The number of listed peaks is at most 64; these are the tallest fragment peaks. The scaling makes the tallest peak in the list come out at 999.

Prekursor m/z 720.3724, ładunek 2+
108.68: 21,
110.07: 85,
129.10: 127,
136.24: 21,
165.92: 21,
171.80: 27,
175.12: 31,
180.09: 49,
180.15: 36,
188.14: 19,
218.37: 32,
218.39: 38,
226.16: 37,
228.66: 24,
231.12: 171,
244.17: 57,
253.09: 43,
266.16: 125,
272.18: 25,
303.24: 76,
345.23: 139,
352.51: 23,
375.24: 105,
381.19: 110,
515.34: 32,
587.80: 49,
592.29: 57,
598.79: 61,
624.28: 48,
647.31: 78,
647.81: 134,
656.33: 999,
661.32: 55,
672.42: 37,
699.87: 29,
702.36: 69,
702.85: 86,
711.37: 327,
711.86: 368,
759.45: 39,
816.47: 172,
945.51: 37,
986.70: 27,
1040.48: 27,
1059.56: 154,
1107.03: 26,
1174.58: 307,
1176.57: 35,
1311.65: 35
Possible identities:
1) KHDNEGSGSKRPK, very high
Mods: none
Error: +1.8 ppm
Share of listed intensity explained: 73%
Protein match: X-ray repair cross-complementing protein 6 (XRCC6, P12956)
Location: 544-556
Protein's organism: Homo sapiens
Neutral mass: 1438.730 Da
Interpreted peaks: 244.17: y2, 672.42: y6, 759.45: y7, 816.47: y8, 945.51: y9, 1059.56: y10, 1174.58: y11, 587.80: y11++, 1311.65: y12, 656.33: y12++, 266.16: b2, 381.19: b3, 624.28: b5, 1040.48: b10, 598.79: b11++, 647.31: b12++, 129.10: y1-H2O, 226.16: y2-H2O, 647.81: y12-NH3++, 711.37: precursor-H2O++, 711.86: precursor-NH3++, 253.09: int. HD, 110.07: immonium H

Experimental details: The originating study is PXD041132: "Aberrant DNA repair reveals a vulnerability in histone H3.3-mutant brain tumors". Source species: Homo sapiens. Recorded for this sample: strain: U2OS; material: cells (histone gel bands from total extract). The peptides come from proteins digested with trypsin. Data were collected with HCD fragmentation on Q Exactive HF.